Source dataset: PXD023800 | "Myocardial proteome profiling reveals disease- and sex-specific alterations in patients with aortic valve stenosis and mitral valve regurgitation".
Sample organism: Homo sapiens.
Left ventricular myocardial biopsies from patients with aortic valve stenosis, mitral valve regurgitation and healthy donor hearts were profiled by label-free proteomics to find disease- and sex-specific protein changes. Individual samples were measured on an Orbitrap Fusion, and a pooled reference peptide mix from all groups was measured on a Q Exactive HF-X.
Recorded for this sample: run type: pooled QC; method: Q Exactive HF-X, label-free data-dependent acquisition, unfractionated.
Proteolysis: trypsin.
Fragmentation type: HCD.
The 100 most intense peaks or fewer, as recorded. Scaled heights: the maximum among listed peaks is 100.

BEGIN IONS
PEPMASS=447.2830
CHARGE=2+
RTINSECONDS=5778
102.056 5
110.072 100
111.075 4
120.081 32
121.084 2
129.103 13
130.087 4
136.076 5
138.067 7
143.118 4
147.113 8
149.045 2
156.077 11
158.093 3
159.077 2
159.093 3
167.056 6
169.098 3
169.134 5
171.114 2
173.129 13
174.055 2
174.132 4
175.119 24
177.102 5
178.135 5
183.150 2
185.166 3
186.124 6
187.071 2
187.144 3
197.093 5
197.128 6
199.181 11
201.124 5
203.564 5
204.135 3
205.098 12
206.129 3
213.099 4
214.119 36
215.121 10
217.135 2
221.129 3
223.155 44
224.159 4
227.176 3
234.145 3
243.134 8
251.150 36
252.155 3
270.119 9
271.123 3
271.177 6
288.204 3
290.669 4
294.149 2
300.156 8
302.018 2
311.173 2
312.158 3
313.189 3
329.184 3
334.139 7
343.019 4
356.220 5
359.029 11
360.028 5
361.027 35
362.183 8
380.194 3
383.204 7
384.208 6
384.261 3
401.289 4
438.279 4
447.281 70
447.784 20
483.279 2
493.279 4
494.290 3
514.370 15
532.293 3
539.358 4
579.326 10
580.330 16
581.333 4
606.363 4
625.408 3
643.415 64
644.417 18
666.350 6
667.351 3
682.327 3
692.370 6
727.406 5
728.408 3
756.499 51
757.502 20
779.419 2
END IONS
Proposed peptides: {"HLELLLR": "almost certain"}
PTMs: none
Monoisotopic mass: 892.5494 Da
Precursor error: +2.2 ppm
Bond coverage: 6 of 6
Observed mass: 892.551 Da
Order not fixed by the main ion series: none
Fragment matches: 175.12 y1+ | 288.20 y2+ | 401.29 y3+ | 514.37 y4+ | 643.42 y5+ | 756.50 y6+ | 251.15 b2+ | 380.19 b3+ | 493.28 b4+ | 606.36 b5+ | 158.09 y1-NH3+ | 271.18 y2-NH3+ | 384.26 y3-NH3+ | 625.41 y5-H2O+ | 362.18 b3-H2O+ | 223.16 a2+ | 438.28 precursor-H2O++ | 447.28 precursor++ | 199.18 internal LL-CO | 227.18 internal LL | 243.13 internal LE | 356.22 internal LEL | 102.06 E immonium | 110.07 H immonium | 111.08 H immonium iso1 | 224.16 a2+ iso1 | 252.16 b2+ iso1 | 447.78 precursor++ iso1 | 644.42 y5+ iso1 | 757.50 y6+ iso1